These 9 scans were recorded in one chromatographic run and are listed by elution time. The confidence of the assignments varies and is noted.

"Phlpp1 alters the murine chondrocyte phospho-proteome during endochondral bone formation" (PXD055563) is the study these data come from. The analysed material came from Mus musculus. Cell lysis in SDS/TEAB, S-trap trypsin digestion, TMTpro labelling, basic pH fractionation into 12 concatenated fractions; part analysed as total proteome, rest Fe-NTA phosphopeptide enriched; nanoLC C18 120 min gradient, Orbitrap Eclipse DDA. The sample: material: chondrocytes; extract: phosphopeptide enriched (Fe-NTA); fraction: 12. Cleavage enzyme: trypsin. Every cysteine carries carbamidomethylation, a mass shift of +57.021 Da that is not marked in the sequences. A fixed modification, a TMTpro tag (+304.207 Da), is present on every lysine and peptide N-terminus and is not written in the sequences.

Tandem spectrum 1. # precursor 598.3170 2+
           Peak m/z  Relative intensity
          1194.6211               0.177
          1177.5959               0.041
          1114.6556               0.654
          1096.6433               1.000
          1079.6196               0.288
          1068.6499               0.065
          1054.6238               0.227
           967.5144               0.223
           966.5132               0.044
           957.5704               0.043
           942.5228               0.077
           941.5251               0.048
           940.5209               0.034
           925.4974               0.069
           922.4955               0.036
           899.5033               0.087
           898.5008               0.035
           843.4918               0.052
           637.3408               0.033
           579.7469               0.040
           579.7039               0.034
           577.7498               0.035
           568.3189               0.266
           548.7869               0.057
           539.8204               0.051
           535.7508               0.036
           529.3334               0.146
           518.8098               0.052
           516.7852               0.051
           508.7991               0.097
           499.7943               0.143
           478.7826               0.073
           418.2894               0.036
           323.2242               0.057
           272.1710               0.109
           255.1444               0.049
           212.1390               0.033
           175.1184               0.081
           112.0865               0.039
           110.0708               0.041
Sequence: RS[Phospho]PGAAPR (confidence 0.90)
Precursor error: -0.1 ppm
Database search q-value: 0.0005
Protein's organism: Mus musculus
Observed mass: 1194.619 Da
Fragment annotation: imm(R-NH3) 112.0865, y1 175.1184, y2-NH3 255.1444, y2 272.1710, y6 568.3189, y7-H3PO4 637.3408

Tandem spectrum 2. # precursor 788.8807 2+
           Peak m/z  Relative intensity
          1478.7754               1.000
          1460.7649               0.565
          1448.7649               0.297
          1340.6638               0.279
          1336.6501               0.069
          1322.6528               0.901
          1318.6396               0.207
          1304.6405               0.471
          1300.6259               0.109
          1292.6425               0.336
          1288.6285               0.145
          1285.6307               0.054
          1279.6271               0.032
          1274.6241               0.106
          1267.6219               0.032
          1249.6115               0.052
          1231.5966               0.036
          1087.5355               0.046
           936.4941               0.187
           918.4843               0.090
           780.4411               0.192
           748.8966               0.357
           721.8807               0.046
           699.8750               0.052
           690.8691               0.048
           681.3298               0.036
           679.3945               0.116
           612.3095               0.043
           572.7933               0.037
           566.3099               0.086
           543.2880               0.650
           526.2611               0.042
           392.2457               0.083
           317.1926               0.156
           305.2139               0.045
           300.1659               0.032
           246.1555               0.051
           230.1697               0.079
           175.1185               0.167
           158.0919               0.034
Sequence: SSSLTSS[Phospho]PEAAR (confidence 0.95)
Precursor error: +0.1 ppm
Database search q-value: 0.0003
Observed mass: 1575.747 Da
Fragment annotation: y1-NH3 158.0919, y1 175.1185, y2 246.1555, y3-NH3 300.1659, tag ion 305.2139, y3 317.1926, b1 392.2457, y5-NH3 526.2611, y5 543.2880, b3 566.3099, y6-H3PO4 612.3095, b4 679.3945, b5 780.4411, b7-H3PO4 936.4941, y11-H3PO4 1087.5355

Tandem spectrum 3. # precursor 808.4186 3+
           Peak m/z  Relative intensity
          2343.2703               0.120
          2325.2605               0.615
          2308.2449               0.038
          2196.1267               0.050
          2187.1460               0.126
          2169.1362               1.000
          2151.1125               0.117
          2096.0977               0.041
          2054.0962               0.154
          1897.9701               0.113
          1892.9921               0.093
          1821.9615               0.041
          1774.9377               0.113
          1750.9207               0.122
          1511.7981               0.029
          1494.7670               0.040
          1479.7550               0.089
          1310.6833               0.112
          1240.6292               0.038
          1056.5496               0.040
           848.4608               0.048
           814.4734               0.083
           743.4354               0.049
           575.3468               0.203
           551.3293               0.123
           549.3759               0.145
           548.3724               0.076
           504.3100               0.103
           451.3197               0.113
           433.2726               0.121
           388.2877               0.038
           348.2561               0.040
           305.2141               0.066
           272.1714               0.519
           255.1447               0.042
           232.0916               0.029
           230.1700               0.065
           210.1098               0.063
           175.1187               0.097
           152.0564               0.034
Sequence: QAAPAAPSPPERPAEPVT[Phospho]PR (confidence 0.90)
Precursor error: +0.4 ppm
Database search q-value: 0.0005
Protein's organism: Mus musculus
Observed mass: 2422.234 Da
Fragment annotation: y1 175.1187, y2-NH3 255.1447, y2 272.1714, tag ion 305.2141, b1 433.2726, b2 504.3100, y5-H3PO4 551.3293, b3 575.3468, b5 743.4354, b6 814.4734, y8-H3PO4 848.4608, y14-H3PO4 1511.7981, y17-H3PO4 1750.9207, b15 1774.9377, y18-H3PO4 1821.9615, y19-H3PO4 1892.9921, b18-H3PO4 2054.0962

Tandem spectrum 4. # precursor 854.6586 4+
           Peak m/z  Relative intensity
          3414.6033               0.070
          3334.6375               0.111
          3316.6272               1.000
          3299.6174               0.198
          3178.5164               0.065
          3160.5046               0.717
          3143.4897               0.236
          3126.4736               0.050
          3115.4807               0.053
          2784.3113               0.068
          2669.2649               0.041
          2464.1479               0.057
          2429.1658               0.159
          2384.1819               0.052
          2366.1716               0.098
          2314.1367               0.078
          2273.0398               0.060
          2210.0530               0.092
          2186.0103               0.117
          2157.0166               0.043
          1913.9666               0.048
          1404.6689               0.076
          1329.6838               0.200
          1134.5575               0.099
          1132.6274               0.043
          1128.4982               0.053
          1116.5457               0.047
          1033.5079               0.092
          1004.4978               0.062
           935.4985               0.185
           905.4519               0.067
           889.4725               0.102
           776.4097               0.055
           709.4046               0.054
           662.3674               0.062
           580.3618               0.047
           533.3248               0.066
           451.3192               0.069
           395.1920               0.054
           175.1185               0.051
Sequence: VETVNREPLTMHSDREDDTASIS[Phospho]TATR (confidence 0.15); alternatively VETVNREPLTMHSDREDDTAS[Phospho]ISTATR (confidence 0.15); alternatively VETVNREPLTMHSDREDDTASIST[Phospho]ATR (confidence 0.10); alternatively VETVNREPLTMHSDREDDT[Phospho]ASISTATR (confidence 0.10)
Observed mass: 3414.605 Da
Fragment annotation, assuming the first: y1 175.1185, b2 533.3248, y9-H3PO4 889.4725, y10-H3PO4 1004.4978, b7 1132.6274, y13-H3PO4 1404.6689, b14 1913.9666, y20-H3PO4 2186.0103, b17 2314.1367, b18 2429.1658

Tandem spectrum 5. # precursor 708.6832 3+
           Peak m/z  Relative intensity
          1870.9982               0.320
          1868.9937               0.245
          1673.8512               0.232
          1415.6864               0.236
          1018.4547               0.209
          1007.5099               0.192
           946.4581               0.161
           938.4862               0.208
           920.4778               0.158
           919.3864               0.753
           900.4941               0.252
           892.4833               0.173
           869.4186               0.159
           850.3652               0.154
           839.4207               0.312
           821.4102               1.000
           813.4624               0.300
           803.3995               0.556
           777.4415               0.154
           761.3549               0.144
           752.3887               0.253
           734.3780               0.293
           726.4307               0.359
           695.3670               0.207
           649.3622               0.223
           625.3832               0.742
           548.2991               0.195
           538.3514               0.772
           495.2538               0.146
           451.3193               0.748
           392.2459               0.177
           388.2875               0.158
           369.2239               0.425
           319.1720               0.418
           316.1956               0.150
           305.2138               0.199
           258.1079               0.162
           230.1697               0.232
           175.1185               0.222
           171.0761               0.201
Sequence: SSS[Phospho]FGSVSTSSTSSK (confidence 0.55); alternatively SS[Phospho]SFGSVSTSSTSSK (confidence 0.40)
Protein's organism: Mus musculus
Observed mass: 2123.028 Da
Fragment annotation, assuming the first: tag ion 305.2138, b1 392.2459, y1 451.3193, y2 538.3514, b3-H3PO4 548.2991, y3 625.3832, b4-H3PO4 695.3670, y4 726.4307, b5-H3PO4 752.3887, y5 813.4624, b6-H3PO4 839.4207, b5 850.3652, y6 900.4941, b6-H2O 919.3864, b7-H3PO4 938.4862, b7-H2O 1018.4547

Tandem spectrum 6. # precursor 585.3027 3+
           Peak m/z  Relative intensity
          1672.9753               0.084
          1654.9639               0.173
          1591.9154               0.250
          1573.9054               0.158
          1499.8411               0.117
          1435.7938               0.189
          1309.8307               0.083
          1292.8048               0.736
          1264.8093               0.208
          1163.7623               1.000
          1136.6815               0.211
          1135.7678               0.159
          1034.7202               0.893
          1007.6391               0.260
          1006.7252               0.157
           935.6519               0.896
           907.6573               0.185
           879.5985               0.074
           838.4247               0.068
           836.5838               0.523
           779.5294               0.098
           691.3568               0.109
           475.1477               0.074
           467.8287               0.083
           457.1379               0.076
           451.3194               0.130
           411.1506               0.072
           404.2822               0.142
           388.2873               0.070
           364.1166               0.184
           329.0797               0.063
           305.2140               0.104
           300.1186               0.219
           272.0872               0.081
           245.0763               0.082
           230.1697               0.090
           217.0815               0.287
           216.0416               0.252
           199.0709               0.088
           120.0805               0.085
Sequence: VKVVEEM[Oxidation]S[Phospho]E (confidence 0.99)
Precursor error: -0.2 ppm
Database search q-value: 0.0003
Protein's organism: Mus musculus
Observed mass: 1752.886 Da
Fragment annotation: y2-H3PO4 217.0815, tag ion 305.2140, y3-H3PO4 364.1166, b1 404.2822, b2 836.5838, a3 907.6573, b3 935.6519, a4 1006.7252, b4 1034.7202, a5 1135.7678, b5 1163.7623, a6 1264.8093, b6 1292.8048

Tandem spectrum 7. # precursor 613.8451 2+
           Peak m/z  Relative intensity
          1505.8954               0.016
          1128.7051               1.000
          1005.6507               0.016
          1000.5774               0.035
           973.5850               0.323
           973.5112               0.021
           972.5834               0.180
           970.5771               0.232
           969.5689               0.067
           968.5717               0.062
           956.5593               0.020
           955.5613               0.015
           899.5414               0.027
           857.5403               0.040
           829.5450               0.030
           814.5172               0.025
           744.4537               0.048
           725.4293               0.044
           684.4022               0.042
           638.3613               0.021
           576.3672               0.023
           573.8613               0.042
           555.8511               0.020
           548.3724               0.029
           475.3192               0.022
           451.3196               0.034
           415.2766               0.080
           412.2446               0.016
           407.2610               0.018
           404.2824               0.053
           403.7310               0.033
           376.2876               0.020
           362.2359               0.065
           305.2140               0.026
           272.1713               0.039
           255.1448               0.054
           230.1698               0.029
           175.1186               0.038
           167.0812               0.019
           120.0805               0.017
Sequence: VATVS[Phospho]LPR (confidence 0.90)
Precursor error: +0.0 ppm
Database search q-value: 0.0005
Protein's organism: Sus scrofa
Observed mass: 1225.676 Da
Fragment annotation: y1 175.1186, y2-NH3 255.1448, y2 272.1713, tag ion 305.2140, a1 376.2876, b1 404.2824, b2 475.3192, a3 548.3724, b3 576.3672, y7-H3PO4 725.4293, b5-H3PO4 744.4537, b6-H3PO4 857.5403

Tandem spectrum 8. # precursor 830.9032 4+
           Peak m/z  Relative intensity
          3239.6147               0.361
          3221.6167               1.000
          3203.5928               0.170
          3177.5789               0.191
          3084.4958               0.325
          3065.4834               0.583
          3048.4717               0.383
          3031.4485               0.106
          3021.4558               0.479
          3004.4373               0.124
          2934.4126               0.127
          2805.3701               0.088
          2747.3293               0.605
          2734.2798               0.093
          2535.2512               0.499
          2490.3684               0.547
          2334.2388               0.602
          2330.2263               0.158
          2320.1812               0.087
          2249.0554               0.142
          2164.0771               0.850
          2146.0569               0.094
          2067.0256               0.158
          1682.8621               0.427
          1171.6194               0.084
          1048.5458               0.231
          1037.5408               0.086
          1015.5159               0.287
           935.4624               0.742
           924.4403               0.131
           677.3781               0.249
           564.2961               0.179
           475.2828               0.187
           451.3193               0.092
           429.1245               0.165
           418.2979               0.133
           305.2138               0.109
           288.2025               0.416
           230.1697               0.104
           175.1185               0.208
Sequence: TS[Phospho]PDSERPPASEPVWERPWSVEEIR (confidence 0.65); alternatively T[Phospho]SPDSERPPASEPVWERPWSVEEIR (confidence 0.25)
Protein's organism: Mus musculus
Observed mass: 3319.584 Da
Fragment annotation, assuming the first: y1 175.1185, y2 288.2025, tag ion 305.2138, b2-H3PO4 475.2828, y8 1015.5159, y9 1171.6194, y13 1682.8621, y17 2067.0256, y18-H2O 2146.0569, y18 2164.0771, y19 2320.1812, b24-H3PO4 3048.4717

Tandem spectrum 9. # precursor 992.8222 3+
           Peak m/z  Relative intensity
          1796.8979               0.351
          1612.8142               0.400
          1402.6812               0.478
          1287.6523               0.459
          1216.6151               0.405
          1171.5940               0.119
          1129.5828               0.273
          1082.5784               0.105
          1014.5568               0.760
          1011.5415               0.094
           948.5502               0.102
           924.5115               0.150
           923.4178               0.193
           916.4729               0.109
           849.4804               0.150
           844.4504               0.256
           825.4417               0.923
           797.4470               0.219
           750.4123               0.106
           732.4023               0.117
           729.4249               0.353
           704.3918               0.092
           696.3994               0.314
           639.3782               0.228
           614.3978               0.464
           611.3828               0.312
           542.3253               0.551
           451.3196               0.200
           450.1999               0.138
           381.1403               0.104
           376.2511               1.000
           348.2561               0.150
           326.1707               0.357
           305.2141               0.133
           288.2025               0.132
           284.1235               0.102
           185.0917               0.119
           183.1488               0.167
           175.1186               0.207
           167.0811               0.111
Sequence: APS[Phospho]PGEVSAPSPLDASDGLDDLNVLR (confidence 0.99)
Precursor error: -0.1 ppm
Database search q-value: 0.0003
Protein's organism: Mus musculus
Observed mass: 2975.445 Da
Fragment annotation: internal PS-H2O 167.0811, y1 175.1186, internal PS 185.0917, internal PGE 284.1235, y2 288.2025, tag ion 305.2141, internal PLD 326.1707, a1 348.2561, b1 376.2511, b3-H3PO4 542.3253, y5 614.3978, b4-H3PO4 639.3782, b5-H3PO4 696.3994, y6 729.4249, b6-H3PO4 825.4417, y7 844.4504, b6 923.4178, b7-H3PO4 924.5115, b8-H3PO4 1011.5415, y9 1014.5568, b9-H3PO4 1082.5784, y10 1129.5828, y11 1216.6151, y12 1287.6523, y13 1402.6812, y15 1612.8142, y17 1796.8979